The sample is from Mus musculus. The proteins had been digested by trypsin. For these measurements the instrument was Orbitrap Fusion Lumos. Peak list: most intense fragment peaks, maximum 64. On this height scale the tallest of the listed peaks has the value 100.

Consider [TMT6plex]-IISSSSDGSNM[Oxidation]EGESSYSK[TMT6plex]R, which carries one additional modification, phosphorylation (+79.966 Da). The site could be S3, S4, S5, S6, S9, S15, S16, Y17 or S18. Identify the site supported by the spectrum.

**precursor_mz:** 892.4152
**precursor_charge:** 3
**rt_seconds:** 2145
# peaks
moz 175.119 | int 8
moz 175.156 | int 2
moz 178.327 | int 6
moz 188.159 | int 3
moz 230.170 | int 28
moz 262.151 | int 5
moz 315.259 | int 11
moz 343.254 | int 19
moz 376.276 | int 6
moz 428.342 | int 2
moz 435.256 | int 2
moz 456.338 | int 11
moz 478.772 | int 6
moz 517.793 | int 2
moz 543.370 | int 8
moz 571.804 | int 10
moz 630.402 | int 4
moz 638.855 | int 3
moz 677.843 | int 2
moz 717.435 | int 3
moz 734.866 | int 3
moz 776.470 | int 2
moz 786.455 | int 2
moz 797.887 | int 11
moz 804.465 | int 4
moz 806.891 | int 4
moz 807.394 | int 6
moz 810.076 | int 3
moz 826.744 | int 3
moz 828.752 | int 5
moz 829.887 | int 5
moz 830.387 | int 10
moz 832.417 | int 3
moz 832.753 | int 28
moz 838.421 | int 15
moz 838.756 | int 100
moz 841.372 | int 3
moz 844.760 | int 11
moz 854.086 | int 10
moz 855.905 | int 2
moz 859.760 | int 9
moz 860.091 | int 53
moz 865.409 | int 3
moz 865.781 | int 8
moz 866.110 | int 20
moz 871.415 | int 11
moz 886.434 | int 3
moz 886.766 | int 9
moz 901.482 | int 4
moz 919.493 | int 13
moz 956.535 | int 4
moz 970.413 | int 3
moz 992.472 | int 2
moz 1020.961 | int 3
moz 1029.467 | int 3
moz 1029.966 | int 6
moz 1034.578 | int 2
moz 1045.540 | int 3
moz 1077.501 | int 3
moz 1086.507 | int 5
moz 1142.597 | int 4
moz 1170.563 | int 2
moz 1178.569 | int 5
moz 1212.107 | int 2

On the basis of b6 at 804.465 and b7 at 919.493, the site that fits is S9, not S6. With the modification on S9 there is a fit to b5 at 717.435, b6 at 804.465 and b7 at 919.493; with it on S5 there is not. It is S9, and not S4, that fits b4 at 630.402, b6 at 804.465 and b7 at 919.493. Localized to S9: [TMT6plex]-IISSSSDGS[Phospho]NM[Oxidation]EGESSYSK[TMT6plex]R.

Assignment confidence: 99%
Fragment ions: y1 (175.119); y5^2 (435.256); y6 (956.535); y6^2 (478.772); y8 (1142.597); y8^2 (571.804); b1 (343.254); b2 (456.338); b3 (543.370); b4 (630.402); b5 (717.435); b6 (804.465); b7 (919.493); y13-98^2 (829.887); b6-18 (786.455); b7-18 (901.482); b9-98 (1045.540); a1 (315.259); a2 (428.342); a6 (776.470); parent-98^3 (859.760); whole tag (230.170); y13-98^2 isotope (830.387)